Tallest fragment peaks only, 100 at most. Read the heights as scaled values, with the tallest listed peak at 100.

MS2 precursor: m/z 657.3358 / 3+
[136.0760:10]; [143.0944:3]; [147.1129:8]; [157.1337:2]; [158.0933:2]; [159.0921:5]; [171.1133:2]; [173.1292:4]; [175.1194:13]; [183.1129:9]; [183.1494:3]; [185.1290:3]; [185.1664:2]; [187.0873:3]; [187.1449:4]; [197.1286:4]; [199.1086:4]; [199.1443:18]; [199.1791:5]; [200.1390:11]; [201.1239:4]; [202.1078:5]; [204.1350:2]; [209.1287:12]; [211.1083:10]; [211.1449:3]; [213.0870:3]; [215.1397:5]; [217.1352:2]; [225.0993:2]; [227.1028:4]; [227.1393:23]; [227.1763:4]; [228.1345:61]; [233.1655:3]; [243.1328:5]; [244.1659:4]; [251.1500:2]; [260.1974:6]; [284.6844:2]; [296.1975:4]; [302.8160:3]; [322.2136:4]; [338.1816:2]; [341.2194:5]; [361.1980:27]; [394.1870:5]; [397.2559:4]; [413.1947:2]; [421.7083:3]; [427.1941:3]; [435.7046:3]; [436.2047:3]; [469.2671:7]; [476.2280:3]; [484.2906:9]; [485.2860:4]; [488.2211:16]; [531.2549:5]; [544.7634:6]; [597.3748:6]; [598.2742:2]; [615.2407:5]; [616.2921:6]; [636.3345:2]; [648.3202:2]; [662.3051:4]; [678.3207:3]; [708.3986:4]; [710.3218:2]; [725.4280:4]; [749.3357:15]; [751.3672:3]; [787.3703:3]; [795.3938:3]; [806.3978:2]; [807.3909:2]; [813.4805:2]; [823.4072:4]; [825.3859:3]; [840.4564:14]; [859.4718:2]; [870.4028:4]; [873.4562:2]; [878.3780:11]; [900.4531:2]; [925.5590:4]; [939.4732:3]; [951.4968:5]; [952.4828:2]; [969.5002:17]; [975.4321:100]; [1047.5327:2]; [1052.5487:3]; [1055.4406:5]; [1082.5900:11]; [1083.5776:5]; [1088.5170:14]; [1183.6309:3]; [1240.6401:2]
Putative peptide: (+26)-ISIEM(ox)NGTLEDQLSHLK (0.85)
PTMs: an acetaldehyde adduct on the N-terminus and oxidation on M5; Mass error: +1.5 ppm; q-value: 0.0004; Order not shown by the fragments: I1-S2, I3-E4
Marked peaks:
- y1, 147.1129
- a2, 199.1443
- b2-H2O, 209.1287
- b2, 227.1393
- y2, 260.1974
- b3-H2O, 322.2136
- int. LSH, 338.1816
- y3, 397.2559
- b4, 469.2671
- y4, 484.2906
- y5, 597.3748
- b5, 616.2921
- y6-NH3, 708.3986
- y6, 725.4280
- y13++, 751.3672
- b7, 787.3703
- y14-NH3++, 807.3909
- y7, 840.4564
- b8-H2O, 870.4028
- y8-H2O, 951.4968
- y8-NH3, 952.4828
- y8, 969.5002
- y9, 1082.5900
- y10, 1183.6309
- y11, 1240.6401

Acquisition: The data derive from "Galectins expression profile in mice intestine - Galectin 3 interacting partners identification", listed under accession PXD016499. The specimen is from Mus musculus. Recorded for this sample: strain: C57BL/6; material: jejunum enterocytes. enzyme=trypsin. Ions fragmented via HCD.